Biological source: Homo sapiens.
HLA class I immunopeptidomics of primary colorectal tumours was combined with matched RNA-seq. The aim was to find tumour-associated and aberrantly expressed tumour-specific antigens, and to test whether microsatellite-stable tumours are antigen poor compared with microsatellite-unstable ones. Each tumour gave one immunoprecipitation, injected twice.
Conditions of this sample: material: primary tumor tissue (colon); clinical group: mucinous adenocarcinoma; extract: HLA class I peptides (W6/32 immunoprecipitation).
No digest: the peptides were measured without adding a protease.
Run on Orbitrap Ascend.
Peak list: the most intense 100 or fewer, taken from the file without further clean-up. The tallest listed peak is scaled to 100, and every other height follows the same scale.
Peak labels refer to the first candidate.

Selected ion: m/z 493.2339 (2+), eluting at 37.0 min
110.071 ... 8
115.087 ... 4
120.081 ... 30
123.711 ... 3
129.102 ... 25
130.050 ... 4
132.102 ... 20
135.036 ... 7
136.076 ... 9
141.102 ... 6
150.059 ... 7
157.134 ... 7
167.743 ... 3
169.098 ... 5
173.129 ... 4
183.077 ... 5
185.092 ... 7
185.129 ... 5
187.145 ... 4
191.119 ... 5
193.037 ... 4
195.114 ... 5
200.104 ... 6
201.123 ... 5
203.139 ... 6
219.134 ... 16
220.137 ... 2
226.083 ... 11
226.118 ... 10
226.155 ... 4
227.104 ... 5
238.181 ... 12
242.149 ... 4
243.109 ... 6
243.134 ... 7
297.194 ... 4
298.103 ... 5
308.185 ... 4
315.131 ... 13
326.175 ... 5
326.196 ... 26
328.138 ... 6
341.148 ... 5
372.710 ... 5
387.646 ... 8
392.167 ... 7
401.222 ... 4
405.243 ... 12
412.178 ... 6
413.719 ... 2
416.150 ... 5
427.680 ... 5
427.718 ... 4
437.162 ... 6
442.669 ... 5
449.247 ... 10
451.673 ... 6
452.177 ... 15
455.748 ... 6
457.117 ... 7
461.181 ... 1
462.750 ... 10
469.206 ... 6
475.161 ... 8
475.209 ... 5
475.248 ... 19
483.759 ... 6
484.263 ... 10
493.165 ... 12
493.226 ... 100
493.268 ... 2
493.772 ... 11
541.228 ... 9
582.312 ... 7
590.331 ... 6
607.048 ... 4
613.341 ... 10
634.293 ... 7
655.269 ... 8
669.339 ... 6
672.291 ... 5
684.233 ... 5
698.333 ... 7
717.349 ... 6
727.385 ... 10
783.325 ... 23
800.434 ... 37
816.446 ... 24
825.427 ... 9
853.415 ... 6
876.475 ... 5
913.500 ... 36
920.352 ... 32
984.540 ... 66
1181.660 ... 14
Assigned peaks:
y1 132.102
y2 203.139
b2 200.104
b3 315.131
b4 412.178
b5 541.228
b6 655.269
b7 783.325
y2-H2O 185.129
b2-NH3 183.077
b3-NH3 298.103
Hits:
- AQDPENQAL, probability 90%
Chemical formula: C40H64N12O17 | Calculated mass: 984.4512 Da | Matched intensity: 11% | Species: Homo sapiens | Measured neutral mass: 984.453 Da